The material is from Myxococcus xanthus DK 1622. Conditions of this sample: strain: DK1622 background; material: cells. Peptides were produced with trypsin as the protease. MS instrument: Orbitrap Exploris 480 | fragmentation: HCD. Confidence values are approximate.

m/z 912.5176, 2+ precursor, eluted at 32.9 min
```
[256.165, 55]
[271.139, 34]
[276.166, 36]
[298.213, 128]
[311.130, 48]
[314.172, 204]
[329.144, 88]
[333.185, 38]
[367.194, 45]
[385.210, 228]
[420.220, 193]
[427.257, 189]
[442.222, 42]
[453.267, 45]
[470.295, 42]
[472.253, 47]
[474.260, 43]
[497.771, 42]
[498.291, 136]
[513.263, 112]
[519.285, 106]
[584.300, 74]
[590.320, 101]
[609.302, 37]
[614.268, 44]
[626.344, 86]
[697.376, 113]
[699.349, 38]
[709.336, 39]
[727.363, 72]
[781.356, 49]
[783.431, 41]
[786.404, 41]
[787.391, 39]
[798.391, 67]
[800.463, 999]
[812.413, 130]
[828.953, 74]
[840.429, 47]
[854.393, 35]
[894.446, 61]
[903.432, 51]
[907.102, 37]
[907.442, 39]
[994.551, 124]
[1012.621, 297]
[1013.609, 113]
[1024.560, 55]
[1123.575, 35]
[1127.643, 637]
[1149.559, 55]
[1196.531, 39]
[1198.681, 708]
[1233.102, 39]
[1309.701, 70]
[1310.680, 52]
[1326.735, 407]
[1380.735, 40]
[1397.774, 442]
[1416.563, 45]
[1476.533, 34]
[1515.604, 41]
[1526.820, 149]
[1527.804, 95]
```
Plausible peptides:
  LAIEAQADVLPLAVSGTR: 99%
Formula: C80H138N22O26 | Precursor mass error: +3.0 ppm | Share of listed intensity explained: 75% | Cleavages seen: 12 of 17 | Protein match: 1-acyl-sn-glycerol-3-phosphate acyltransferase (MXAN_3969, Q1D5C4) | Residues: 177-194 | Taxon: Myxococcus xanthus
Fragment matches: 800.46 = y(8), 1198.68 = y(12), 1127.64 = y(11), 1397.77 = y(14), 1326.74 = y(13), 1012.62 = y(10), 385.21 = internal AIEA, 314.17 = internal AIE, 420.22 = y(4), 427.26 = b(4), 1526.82 = y(15), 498.29 = b(5), 812.41 = b(8), 298.21 = b(3), 697.38 = b(7), 519.29 = y(5), 590.32 = y(6), 329.14 = internal EAQ, 626.34 = b(6), 1309.70 = y(13)-NH3, 894.45 = b(9)-NH3, 1024.56 = b(10), 470.30 = a(5), 783.43 = y(8)-NH3, 1380.74 = y(14)-NH3, 333.19 = y(3), 276.17 = y(2), 271.14 = internal AQA